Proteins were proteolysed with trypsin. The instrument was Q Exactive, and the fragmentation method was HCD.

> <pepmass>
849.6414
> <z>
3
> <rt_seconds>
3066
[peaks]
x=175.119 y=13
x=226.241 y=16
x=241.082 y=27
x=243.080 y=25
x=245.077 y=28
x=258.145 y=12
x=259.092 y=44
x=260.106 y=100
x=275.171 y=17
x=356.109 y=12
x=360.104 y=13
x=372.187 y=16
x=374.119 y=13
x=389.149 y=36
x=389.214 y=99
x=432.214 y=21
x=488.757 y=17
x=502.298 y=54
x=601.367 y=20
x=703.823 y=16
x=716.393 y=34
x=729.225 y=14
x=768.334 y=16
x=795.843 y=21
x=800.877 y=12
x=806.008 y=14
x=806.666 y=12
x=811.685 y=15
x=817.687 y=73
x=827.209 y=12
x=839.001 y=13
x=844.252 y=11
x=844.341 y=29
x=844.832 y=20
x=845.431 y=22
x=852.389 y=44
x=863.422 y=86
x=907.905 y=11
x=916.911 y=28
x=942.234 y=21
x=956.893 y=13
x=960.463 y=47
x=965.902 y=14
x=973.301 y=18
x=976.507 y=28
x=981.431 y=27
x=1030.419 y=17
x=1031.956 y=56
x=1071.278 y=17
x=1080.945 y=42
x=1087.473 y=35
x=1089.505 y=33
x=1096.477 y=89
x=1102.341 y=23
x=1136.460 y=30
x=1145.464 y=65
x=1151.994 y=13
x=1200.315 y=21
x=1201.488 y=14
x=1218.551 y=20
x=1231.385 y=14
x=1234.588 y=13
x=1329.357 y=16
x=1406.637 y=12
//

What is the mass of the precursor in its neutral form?
(m/z − 1.00728) × 3 = 2545.902 Da.

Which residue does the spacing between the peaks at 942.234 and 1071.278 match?
Difference 129.044, in line with glutamate (E) (residue mass 129.043).

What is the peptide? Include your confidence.
NDAS[+79.9663]DDEDEEEEEDEDVINQK - 0.99

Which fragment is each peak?
275.171 [y2], 389.214 [y3], 502.298 [y4], 601.367 [y5], 716.393 [y6], 845.431 [y7], 960.463 [y8], 1089.505 [y9], 1218.551 [y10], 827.209 [b7], 942.234 [b8], 1071.278 [b9], 1200.315 [b10], 1329.357 [b11], 258.145 [y2-NH3], 372.187 [y3-NH3], 729.225 [b7-H3PO4], 844.252 [b8-H3PO4], 973.301 [b9-H3PO4], 1102.341 [b10-H3PO4], 1231.385 [b11-H3PO4], 356.109 [int EDE-H2O], 360.104 [int DDE], 374.119 [int EDE]

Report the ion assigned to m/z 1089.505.
That peak, m/z 1089.505, is y9: the last 9 residues (EDEDVINQK), charge 1+.